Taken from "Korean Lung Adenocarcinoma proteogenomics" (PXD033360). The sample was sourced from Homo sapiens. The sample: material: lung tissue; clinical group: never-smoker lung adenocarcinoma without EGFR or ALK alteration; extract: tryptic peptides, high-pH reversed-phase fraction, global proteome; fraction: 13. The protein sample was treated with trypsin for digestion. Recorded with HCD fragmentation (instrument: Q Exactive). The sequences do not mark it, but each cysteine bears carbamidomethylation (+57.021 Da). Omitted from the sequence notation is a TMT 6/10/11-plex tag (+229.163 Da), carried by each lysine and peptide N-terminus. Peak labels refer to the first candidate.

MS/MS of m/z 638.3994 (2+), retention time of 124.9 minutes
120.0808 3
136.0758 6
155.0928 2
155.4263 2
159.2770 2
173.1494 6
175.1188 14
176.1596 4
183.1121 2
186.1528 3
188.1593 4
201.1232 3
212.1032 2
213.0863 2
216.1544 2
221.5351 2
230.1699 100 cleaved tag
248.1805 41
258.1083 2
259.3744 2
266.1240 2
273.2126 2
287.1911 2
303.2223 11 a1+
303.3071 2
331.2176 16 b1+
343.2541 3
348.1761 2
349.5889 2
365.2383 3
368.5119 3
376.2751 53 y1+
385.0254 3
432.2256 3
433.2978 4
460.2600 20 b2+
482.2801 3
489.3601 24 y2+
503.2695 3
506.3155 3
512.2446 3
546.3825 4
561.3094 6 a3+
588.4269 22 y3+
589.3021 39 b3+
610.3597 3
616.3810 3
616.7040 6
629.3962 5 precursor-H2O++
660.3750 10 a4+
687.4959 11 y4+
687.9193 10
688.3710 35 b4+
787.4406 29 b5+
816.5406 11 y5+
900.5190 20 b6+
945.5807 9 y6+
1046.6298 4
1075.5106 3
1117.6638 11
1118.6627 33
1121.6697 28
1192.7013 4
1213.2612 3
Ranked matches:
* TEEVVLK: 0.99
PTMs: only the fixed ones
Elemental formula: C52[13C]8H104N10[15N]2O17
Calculated monoisotopic mass: 1274.7851 Da
Error: -0.7 ppm
Matched intensity: 62%
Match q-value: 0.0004
Precursor neutral mass: 1274.784 Da
Order not shown by the fragments: none